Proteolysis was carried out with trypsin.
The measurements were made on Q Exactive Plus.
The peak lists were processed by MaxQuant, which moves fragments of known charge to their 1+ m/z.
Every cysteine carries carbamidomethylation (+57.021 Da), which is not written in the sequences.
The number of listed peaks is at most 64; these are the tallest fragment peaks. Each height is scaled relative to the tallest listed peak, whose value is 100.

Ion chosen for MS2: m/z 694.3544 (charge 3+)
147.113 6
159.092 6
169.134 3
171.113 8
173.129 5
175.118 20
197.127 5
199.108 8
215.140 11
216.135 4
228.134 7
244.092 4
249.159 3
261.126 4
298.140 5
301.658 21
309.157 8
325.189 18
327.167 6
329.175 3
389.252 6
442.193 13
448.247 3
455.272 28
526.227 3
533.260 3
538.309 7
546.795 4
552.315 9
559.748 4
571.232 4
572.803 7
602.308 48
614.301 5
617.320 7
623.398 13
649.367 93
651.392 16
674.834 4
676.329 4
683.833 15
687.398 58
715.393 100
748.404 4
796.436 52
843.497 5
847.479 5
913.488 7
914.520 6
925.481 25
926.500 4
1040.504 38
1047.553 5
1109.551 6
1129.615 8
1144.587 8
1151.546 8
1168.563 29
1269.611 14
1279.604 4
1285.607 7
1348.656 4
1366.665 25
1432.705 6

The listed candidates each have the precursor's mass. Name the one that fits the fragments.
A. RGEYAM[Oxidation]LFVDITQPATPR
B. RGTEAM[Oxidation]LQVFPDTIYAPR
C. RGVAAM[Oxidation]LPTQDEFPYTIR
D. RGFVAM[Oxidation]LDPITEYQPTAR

Answer: C

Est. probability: 0.99
Fragment assignments:
715.393 b7
649.367 y5
687.398 a7
796.436 y6
602.308 b6
1040.504 y8
1168.563 y9
455.272 b5
925.481 y7
1366.665 y11
301.658 b6++
175.118 y1
325.189 y5++
651.392 b7-CH4SO
683.833 y11++
1269.611 y10
442.193 int(PTQD)
215.140 int(TI)
552.315 y4
171.113 int(VA)
1151.546 y9-NH3
309.157 int(PTQ-H2O)
199.108 int(PT)
913.488 b9
228.134 int(GVA)
538.309 b6-CH4SO
327.167 int(PTQ)
389.252 y3
197.127 int(TI-H2O)
1348.656 y11-H2O
261.126 int(M[Oxidation]L)
571.232 int(PTQDE)
244.092 int(QD)
674.834 y11-H2O++
448.247 b9-H2O++